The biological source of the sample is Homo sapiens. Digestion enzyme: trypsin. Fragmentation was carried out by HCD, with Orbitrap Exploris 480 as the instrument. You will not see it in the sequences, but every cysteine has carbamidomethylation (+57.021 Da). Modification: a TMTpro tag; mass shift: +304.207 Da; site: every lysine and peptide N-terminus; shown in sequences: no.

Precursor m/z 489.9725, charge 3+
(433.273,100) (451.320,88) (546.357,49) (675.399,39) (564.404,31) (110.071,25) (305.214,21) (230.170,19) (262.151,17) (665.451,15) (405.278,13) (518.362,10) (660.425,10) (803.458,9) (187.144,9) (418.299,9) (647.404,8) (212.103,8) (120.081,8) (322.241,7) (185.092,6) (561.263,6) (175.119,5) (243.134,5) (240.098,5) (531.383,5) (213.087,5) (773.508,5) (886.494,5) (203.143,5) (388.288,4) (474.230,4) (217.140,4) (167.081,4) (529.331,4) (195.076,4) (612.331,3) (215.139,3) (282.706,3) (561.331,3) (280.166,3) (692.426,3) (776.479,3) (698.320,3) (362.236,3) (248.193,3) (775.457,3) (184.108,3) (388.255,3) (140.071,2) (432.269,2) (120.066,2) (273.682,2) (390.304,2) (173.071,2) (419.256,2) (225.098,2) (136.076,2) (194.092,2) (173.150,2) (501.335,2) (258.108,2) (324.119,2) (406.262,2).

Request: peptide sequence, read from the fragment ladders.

The precursor's neutral mass is 1466.896 Da, given m/z 489.9725 and charge 3+.

We read the y series from the C-terminus, starting from water plus a proton (19.018):
y1 451.320: +432.302 = K(+304.21)
y2 564.404: +113.084 = L/I
y3 665.451: +101.047 = T
From the end of the y ladder to the whole peptide (MH+): 802.45 = unidentified residues

For the b series, read from the N-terminus and start from a proton (1.007):
b1 433.273: +432.266 = Q with the terminal +304.21
b2 546.357: +113.084 = L/I
b3 675.399: +129.042 = E
b4 803.458: +128.059 = Q
Mass difference, last b ion to MH+ minus H2O: 646.43 = unidentified residues

The peptide QLEQTLK is the match, with a theoretical mass of 1466.895 Da. The masses do not tell L from I, so that choice is not read from the ladders.

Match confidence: secure
Interpreted peaks: 187.144 int TL-CO, 215.139 int TL, 240.098 int EQ-H2O, 243.134 int LE, 258.108 int EQ, 282.706 y2++, 305.214 whole tag, 388.255 y4-H2O++, 405.278 a1+, 433.273 b1+, 451.320 y1+, 518.362 a2+, 529.331 b2-NH3+, 546.357 b2+, 564.404 y2+, 647.404 a3+, 665.451 y3+, 675.399 b3+, 775.457 a4+, 776.479 y4-NH3+, 803.458 b4+, 886.494 b5-H2O+
Likely interfering peptide: LIELHSPDSR/3 at m/z 490.95, with 175.119 y1+, 262.151 y2+, 474.230 y4+, 531.383 b2+, 561.263 y5+, 660.425 b3+, 698.320 y6+, 773.508 b4+